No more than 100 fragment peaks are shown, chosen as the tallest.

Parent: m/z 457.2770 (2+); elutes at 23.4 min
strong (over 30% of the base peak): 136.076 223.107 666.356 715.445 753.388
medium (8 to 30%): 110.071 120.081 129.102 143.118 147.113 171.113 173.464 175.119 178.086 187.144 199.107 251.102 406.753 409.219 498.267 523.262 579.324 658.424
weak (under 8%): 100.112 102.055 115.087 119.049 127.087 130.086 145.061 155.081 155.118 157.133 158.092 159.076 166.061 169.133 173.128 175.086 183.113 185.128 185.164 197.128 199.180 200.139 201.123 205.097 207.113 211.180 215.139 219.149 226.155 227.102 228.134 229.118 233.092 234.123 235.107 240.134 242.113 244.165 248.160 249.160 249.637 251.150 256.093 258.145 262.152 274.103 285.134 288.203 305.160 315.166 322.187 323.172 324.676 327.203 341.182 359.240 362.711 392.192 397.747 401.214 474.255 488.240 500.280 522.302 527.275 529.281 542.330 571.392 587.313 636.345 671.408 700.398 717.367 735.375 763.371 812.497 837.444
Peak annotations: y1-NH3 (158.092), a2 (171.113), y1 (175.119), b2 (199.107), a3 (228.134), y2 (288.203), y3 (359.240), y8-H2O^2 (397.747), y8^2 (406.753), y5 (571.392), y6 (658.424), y7 (715.445), y8 (812.497)
Leading candidate: TPGSIVAIR, probability 99%
Mods: none
Backbone bonds with an ion: 7 of 8
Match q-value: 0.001
Residues the ladder does not order: I5-V6

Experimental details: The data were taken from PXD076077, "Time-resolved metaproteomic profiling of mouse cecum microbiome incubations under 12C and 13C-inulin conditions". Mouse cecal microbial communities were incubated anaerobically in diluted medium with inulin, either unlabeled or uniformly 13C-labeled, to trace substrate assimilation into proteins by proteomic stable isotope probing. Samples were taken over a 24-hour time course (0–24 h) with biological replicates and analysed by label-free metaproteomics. The enzyme used for digestion was trypsin. Peptides were fragmented with HCD and the spectra were recorded on Orbitrap Fusion.